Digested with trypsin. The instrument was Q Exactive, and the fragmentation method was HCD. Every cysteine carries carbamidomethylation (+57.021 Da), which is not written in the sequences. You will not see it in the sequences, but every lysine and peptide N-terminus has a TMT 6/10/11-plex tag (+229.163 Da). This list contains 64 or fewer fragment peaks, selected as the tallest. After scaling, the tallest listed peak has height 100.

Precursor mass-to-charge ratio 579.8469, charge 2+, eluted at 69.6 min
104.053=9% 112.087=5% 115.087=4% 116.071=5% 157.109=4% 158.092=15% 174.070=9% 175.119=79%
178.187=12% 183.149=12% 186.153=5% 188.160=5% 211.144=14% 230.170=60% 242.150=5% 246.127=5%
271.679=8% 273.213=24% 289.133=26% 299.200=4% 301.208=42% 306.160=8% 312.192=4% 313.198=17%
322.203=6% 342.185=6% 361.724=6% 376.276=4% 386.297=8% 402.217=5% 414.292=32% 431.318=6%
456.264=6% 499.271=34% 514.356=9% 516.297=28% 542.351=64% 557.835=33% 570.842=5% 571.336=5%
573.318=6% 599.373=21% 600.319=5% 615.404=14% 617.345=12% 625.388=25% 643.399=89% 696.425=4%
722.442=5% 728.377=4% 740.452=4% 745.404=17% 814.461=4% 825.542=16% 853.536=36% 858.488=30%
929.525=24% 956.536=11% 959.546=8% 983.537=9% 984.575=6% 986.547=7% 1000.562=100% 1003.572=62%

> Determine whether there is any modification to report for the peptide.
No, there is none to report.

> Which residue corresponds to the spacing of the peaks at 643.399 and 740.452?
They sit 97.053 apart, and that matches proline (P) (residue mass 97.053).

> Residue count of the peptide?
8 residues.

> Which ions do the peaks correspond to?
643.399 is b4 | 175.119 is y1 | 542.351 is b3 | 230.170 is intact tag | 301.208 is b1 | 853.536 is b6 | 499.271 is y4-NH3 | 414.292 is b2 | 858.488 is y7 | 516.297 is y4 | 289.133 is y2-NH3 | 625.388 is b4-H2O | 273.213 is a1 | 745.404 is y6 | 825.542 is a6 | 158.092 is y1-NH3 | 615.404 is a4 | 211.144 is internal PL | 183.149 is internal PL-CO | 617.345 is y5 | 514.356 is a3 | 104.053 is immonium M | 386.297 is a2 | 306.160 is y2 | 984.575 is b7 | 342.185 is internal PLM | 570.842 is prec-H2O++ | 600.319 is y5-NH3 | 242.150 is internal LQ | 402.217 is y3-NH3 | 112.087 is immonium R-NH3 | 722.442 is b5-H2O | 571.336 is prec-NH3++ | 728.377 is y6-NH3 | 312.192 is internal TPL | 157.109 is y1-H2O | 740.452 is b5

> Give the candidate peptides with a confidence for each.
ALQTPLMR
Probability correct: 0.99
Alternative assignments: none in contention

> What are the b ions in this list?
b1, b2, b3, b4, b5, b6 and b7.

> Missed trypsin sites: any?
None.

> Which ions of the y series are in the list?
y1, y2, y4, y5, y6 and y7.

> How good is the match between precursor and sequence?
The theoretical m/z is 579.8470, which gives an error of -0.1 ppm.